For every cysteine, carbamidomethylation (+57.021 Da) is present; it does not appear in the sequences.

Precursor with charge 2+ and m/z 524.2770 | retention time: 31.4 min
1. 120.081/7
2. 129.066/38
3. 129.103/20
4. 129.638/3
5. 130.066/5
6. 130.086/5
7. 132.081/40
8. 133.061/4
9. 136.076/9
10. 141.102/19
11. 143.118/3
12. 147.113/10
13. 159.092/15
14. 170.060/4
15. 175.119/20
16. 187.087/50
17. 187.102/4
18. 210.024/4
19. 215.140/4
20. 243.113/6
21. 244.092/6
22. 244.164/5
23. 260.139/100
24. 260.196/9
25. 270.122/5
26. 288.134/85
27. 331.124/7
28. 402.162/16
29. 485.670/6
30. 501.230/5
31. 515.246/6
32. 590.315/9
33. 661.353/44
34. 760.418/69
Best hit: TWVASNEIK
Posterior probability: 99%
Calculated mass: 1046.5397 Da | Precursor error: -0.2 ppm | Matched intensity: 62% | Bond coverage: 5 of 8 | From protein: CCR4-NOT transcription complex subunit 3 (CNOT3, O75175) | Order not shown by the fragments: T1-W2, S5-E7
Fragment ions: y1-18 129.103, y1-17 130.086, y1 147.113, immonium W 159.092, NE internal 244.092, a2 260.139, y2 260.196, b2-18 270.122, b2 288.134, SNE internal 331.124, ASNE internal 402.162, y5 590.315, y6 661.353, y7 760.418

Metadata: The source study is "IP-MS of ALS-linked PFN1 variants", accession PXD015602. Biological source: Homo sapiens. Enzymatic digestion was performed using trypsin. Which instrument and fragmentation? Q Exactive and HCD.